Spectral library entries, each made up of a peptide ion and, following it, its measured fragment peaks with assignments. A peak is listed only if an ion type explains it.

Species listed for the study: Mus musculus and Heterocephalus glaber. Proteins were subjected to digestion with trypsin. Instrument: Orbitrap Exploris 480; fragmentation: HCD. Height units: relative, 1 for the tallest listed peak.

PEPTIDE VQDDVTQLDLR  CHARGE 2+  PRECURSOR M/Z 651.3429
(211.108,0.12) "b2-17"
(228.134,0.22) "b2"
(271.179,0.07) "y2-17"
(288.204,0.48) "y2"
(458.187,0.12) "b4"
(644.375,0.18) "y5"
(745.419,0.48) "y6"
(844.492,0.16) "y7"
(959.518,0.21) "y8"
(1074.540,1.00) "y9"
(1185.564,0.13) "y10-17"
Est. probability: 99%